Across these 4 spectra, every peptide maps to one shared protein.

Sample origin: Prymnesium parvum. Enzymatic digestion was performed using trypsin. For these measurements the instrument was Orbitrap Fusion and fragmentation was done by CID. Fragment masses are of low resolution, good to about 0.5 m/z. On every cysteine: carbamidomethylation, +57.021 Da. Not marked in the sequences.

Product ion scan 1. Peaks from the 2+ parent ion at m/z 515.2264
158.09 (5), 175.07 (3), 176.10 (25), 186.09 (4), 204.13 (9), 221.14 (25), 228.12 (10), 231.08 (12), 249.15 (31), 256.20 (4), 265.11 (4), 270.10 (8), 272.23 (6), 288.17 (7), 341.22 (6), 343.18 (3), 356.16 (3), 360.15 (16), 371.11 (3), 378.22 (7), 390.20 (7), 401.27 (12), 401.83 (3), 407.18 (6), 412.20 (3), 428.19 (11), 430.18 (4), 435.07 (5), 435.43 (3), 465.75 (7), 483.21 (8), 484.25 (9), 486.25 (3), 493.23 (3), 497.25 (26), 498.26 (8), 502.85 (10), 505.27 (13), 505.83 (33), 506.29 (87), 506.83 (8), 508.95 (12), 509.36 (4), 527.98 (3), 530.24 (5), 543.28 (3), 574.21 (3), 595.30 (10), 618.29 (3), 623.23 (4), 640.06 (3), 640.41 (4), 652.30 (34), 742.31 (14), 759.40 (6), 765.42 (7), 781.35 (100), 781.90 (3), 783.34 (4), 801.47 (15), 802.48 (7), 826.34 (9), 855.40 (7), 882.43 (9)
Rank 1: FTEFDADGK
Certainty: very high
Peak identities:
186.09,y2-H2O
204.13,y2
221.14,a2
231.08,b2-H2O
249.15,b2
360.15,b3-H2O
378.22,b3
390.20,y4
497.25,a4
505.27,y5
506.29,parent-H2O^2
640.41,b5
652.30,y6
781.35,y7
826.34,b7
855.40,a8
882.43,y8

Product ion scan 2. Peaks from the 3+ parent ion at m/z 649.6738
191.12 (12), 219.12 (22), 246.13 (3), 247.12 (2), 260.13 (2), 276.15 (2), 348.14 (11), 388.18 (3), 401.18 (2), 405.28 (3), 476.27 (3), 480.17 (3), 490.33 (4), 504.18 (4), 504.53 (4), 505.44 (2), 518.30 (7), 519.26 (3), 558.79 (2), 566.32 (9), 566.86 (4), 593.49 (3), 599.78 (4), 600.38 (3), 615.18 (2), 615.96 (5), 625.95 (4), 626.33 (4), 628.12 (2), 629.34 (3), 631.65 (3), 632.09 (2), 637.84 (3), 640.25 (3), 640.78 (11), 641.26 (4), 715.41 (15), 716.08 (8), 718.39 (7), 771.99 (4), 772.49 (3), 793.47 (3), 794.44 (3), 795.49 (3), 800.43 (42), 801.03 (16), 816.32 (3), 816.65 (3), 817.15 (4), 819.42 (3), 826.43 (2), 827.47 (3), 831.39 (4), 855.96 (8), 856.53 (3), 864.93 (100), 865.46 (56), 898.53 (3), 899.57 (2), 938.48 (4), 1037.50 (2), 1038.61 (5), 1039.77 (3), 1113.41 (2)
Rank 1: AFEGLQAVGDKLNQLSEK
Certainty: very high
Peak identities:
191.12,a2
219.12,b2
276.15,y2
348.14,b3
405.28,b4
476.27,y4
518.30,b5
519.26,b5 iso1
558.79,b11^2
566.32,y10^2
629.34,b6-NH3
715.41,y13^2
718.39,y6
771.99,y14^2
800.43,y15^2
816.32,b8
831.39,y7
855.96,y16-H2O^2
864.93,y16^2
938.48,y17^2

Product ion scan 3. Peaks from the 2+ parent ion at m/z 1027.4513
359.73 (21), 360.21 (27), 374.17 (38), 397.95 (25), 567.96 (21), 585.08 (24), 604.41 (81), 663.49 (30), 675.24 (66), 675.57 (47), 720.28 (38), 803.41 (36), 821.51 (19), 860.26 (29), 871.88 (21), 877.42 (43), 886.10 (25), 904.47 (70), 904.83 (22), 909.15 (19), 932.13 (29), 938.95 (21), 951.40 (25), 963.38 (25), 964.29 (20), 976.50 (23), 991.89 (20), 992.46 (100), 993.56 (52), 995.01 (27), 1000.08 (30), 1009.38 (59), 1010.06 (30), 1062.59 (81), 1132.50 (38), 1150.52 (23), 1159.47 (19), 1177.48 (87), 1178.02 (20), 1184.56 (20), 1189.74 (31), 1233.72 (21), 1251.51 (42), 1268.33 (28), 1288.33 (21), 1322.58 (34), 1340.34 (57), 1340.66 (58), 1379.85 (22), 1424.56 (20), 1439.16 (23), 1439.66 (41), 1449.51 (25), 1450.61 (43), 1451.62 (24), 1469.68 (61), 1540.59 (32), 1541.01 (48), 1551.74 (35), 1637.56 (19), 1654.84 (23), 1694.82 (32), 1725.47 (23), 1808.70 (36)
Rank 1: AQEANAEYDSATQATEQAR
Certainty: very high
Peak identities:
374.17,y3
585.08,b6
604.41,y5
675.24,y6
803.41,y7
860.26,b8-NH3
877.42,b8
904.47,y8
991.89,y18^2
992.46,b9
993.56,b9 iso1
1062.59,y10
1132.50,b11-H2O
1150.52,b11
1159.47,y11-H2O
1177.48,y11
1233.72,b12-H2O
1251.51,b12
1340.66,y12
1450.61,b14
1451.62,b14 iso1
1469.68,y13
1541.01,y14
1551.74,b15
1654.84,y15
1808.70,b17

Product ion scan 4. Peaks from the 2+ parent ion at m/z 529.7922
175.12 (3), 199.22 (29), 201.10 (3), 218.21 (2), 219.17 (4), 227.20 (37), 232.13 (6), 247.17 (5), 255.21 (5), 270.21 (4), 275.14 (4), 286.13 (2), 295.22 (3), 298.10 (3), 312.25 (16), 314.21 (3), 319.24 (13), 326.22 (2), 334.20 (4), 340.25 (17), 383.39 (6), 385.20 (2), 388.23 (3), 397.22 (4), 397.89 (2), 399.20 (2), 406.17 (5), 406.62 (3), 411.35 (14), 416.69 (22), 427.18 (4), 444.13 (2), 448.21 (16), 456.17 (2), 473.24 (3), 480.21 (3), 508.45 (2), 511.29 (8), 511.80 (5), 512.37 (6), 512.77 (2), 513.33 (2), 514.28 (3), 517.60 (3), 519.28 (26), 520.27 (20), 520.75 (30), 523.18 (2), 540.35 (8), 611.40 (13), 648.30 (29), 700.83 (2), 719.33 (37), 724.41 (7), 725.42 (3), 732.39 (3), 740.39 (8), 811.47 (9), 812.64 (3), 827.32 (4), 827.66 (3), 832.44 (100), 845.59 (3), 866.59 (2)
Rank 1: LILAEAESGR
Certainty: very high
Peak identities:
175.12,y1
199.22,a2
227.20,b2
232.13,y2
312.25,a3
319.24,y3
340.25,b3
383.39,a4
411.35,b4
416.69,y8^2
448.21,y4
519.28,y5
520.75,parent-H2O^2
540.35,b5
611.40,b6
648.30,y6
719.33,y7
740.39,b7
832.44,y8

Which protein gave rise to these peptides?
SecA DEAD-like N-terminal domain-containing protein (AB1Y20_003044, A0AB34J9Q0).